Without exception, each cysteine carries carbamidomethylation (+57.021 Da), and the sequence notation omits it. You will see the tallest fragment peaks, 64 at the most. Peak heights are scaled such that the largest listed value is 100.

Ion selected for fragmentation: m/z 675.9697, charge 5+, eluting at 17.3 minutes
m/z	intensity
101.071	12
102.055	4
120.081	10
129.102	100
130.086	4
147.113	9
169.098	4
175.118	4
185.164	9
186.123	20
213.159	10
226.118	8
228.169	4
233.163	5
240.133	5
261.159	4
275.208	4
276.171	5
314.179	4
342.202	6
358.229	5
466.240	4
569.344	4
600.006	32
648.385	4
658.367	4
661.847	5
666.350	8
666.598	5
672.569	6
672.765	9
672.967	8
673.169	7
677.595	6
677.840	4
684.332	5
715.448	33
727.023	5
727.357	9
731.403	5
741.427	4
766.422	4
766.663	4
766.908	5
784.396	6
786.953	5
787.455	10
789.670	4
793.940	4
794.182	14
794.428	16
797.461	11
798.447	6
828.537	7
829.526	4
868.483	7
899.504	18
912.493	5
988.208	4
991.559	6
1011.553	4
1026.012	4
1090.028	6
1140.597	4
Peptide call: GKQTMQVDEHARPQTTLEQLQKLPPVFKK (strong)
Modifications: none; Molecular formula: C149H247N43O44S; Calculated mass: 3374.8133 Da; Precursor mass error: -0.3 ppm; Explained intensity: 51%; Bond coverage: 10 of 28; Source protein: 3-ketoacyl-CoA thiolase, mitochondrial (ACAA2, P42765); Position in protein: 213-241; Organism: Homo sapiens; Measured neutral mass: 3374.812 Da; Order not shown by the fragments: G1-K2, T4-V7, D8-H10, A11-E18, L20-K22, P24-F27
Peak labels:
101.071	12	imm Q
102.055	4	imm E
120.081	10	imm F
129.102	100	y1-H2O
130.086	4	y1-NH3
147.113	9	y1
169.098	4	b2-NH3
175.118	4	unassigned
185.164	9	unassigned
186.123	20	b2
213.159	10	unassigned
226.118	8	unassigned
228.169	4	unassigned
233.163	5	unassigned
240.133	5	unassigned
261.159	4	unassigned
275.208	4	y2
276.171	5	unassigned
314.179	4	b3
342.202	6	unassigned
358.229	5	y6 2+
466.240	4	unassigned
569.344	4	internal PPVFK
600.006	32	unassigned
648.385	4	unassigned
658.367	4	unassigned
661.847	5	unassigned
666.350	8	unassigned
666.598	5	unassigned
672.569	6	prec-NH3 5+
672.765	9	prec-NH3 5+ iso1
672.967	8	prec-NH3 5+ iso2
673.169	7	prec-NH3 5+ iso3
677.595	6	unassigned
677.840	4	unassigned
684.332	5	b18 3+
715.448	33	y6
727.023	5	b19 3+
727.357	9	b19 3+ iso1
731.403	5	unassigned
741.427	4	y19 3+
766.422	4	unassigned
766.663	4	unassigned
766.908	5	unassigned
784.396	6	unassigned
786.953	5	unassigned
787.455	10	unassigned
789.670	4	unassigned
793.940	4	unassigned
794.182	14	unassigned
794.428	16	unassigned
797.461	11	unassigned
798.447	6	unassigned
828.537	7	y7
829.526	4	unassigned
868.483	7	y22 3+
899.504	18	unassigned
912.493	5	unassigned
988.208	4	unassigned
991.559	6	unassigned
1011.553	4	unassigned
1026.012	4	b18 2+
1090.028	6	b19 2+
1140.597	4	unassigned

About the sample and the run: The analysed material came from Homo sapiens. The protease used was trypsin. Precursor fragmentation: HCD.